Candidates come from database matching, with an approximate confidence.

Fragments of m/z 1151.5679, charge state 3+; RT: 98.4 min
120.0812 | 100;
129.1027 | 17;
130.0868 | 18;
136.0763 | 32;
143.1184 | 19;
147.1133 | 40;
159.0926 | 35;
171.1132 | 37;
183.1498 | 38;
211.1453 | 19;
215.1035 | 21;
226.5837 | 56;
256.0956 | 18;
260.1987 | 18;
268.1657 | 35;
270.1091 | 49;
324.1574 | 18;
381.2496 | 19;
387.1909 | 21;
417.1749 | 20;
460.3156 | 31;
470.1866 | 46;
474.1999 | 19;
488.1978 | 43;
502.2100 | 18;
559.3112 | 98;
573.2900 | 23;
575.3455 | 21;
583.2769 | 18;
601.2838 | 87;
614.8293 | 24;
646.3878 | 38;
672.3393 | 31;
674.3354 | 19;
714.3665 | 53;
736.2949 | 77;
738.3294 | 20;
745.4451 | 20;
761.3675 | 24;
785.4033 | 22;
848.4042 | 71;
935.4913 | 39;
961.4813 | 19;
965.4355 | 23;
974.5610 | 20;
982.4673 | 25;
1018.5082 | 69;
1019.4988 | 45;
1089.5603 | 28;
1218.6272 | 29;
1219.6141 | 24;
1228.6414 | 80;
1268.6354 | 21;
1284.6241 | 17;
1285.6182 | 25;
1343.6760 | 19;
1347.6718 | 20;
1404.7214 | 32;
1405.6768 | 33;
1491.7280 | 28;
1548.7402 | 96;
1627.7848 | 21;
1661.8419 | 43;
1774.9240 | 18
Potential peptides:
1. DVDSALIASSSEGADFLILGSGEEDTQVADSLLK (prob. 99%)
Molecular formula: C147H238N36O59
Monoisotopic mass: 3451.6730 Da
Precursor error: +2.6 ppm
Cleavages seen: 19 of 33
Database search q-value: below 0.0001
Order not fixed by the main ion series: D1-V2, D3-A5, S9-L17, S21-G22, T26-Q27, S31-L32
Fragment assignments: {"F immonium": 120.0812, "y1-H2O+": 129.1027, "y1-NH3+": 130.0868, "int. LG-CO": 143.1184, "y1+": 147.1133, "int. LG": 171.1132, "b2+": 215.1035, "y2+": 260.1987, "int. DSAL": 387.1909, "y4+": 460.3156, "b5-H2O+": 470.1866, "b5+": 488.1978, "a6+": 573.2900, "y5+": 575.3455, "b6-H2O+": 583.2769, "b6+": 601.2838, "y6+": 646.3878, "y12++": 674.3354, "b7+": 714.3665, "y7+": 745.4451, "b8+": 785.4033, "y18-H2O++": 935.4913, "y9+": 974.5610, "y10+": 1089.5603, "y11+": 1218.6272, "y12+": 1347.6718, "y14+": 1491.7280, "y15+": 1548.7402, "y16+": 1661.8419, "y17+": 1774.9240}

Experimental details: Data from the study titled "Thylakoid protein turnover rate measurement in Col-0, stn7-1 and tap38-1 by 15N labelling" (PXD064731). Sample from Arabidopsis thaliana. Recorded for this sample: strain: Col-0; genotype: wild type; treatment: 15N metabolic labelling. Proteins were subjected to digestion with trypsin. Recorded with HCD fragmentation (instrument: Orbitrap Exploris 240).